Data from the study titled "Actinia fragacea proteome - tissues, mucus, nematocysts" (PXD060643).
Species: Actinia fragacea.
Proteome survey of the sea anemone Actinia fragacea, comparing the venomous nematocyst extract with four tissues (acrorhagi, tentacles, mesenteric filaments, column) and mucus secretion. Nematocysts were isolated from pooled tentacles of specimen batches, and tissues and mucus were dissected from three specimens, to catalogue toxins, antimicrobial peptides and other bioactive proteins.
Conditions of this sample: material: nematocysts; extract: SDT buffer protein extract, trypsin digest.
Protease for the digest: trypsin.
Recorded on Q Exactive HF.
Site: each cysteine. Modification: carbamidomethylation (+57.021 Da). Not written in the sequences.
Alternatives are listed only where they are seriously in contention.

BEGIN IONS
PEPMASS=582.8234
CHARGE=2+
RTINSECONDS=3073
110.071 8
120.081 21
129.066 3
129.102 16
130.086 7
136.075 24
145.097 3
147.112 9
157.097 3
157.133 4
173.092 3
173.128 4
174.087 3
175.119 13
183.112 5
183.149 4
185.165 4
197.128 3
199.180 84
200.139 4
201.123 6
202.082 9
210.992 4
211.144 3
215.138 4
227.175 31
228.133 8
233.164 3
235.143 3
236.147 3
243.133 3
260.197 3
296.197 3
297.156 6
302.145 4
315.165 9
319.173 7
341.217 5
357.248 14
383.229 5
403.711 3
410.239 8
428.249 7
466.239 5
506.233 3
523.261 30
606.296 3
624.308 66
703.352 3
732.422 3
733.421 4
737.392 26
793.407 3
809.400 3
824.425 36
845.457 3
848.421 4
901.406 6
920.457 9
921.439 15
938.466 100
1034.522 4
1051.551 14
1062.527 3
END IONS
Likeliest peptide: LLNSLTGFGSR [near certain, 99%]
Formula: C51H85N15O16
Calculated mass: 1163.6299 Da
Precursor error: +2.0 ppm
Share of listed intensity explained: 78%
Bonds covered: 9 of 10
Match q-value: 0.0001
From protein: Peptidyl-glycine alpha-amidating monooxygenase B-like isoform X1 (LOC116290559, A0A6P8HEP5)
Position in protein: 607-617
Precursor neutral mass: 1163.632 Da
Annotation: 938.466 y9+, 199.180 a2+, 624.308 y6+, 824.425 y8+, 227.175 b2+, 523.261 y5+, 737.392 y7+, 120.081 immonium F, 921.439 y9-NH3+, 1051.551 y10+, 175.119 y1+, 315.165 int LNS, 920.457 y9-H2O+, 202.082 int NS, 410.239 b4-H2O+, 228.133 int LN, 319.173 y3+, 428.249 b4+, 297.156 int LNS-H2O, 201.123 int SL, 341.217 b3+, 466.239 y4+, 183.112 int SL-H2O, 200.139 int LN-CO, 215.138 int LT, 302.145 y3-NH3+, 1034.522 y10-NH3+, 173.128 int SL-CO, 174.087 int NS-CO, 506.233 y5-NH3+, 606.296 y6-H2O+, 197.128 int LT-H2O, 403.711 y8-H2O++